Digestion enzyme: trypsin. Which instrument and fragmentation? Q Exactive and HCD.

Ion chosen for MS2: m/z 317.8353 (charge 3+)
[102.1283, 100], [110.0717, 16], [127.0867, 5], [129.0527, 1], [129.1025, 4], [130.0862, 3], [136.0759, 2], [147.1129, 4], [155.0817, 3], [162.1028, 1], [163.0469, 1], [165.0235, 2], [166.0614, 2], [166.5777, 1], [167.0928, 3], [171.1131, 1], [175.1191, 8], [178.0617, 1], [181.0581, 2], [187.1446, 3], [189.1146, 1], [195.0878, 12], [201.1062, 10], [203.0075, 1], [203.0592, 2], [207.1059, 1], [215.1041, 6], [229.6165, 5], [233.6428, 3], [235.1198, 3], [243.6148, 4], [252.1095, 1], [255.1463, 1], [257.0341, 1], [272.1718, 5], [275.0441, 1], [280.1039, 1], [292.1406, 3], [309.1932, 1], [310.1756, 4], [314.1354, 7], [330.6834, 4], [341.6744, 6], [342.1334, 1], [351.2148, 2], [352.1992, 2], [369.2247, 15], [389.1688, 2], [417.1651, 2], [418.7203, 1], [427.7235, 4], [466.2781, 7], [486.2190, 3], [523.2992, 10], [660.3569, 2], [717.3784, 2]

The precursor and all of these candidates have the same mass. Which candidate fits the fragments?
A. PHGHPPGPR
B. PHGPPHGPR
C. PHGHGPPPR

C, which is PHGHGPPPR. Series b and y, matched ions: 10 for A, 8 for B and 15 for C.

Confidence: 0.99
Ion assignments: 110.0717 (imm(H)), 369.2247 (y3+), 523.2992 (y5+), 175.1191 (y1+), 466.2781 (y4+), 215.1041 (b4++), 272.1718 (y2+), 330.6834 (y6++), 243.6148 (b5++), 427.7235 (y8++), 235.1198 (b2+), 486.2190 (b5+), 233.6428 (y4++), 292.1406 (b3+), 717.3784 (y7+), 352.1992 (y3-NH3+), 351.2148 (y3-H2O+), 660.3569 (y6+), 389.1688 (HGHG internal), 252.1095 (GHG internal), 255.1463 (y2-NH3+)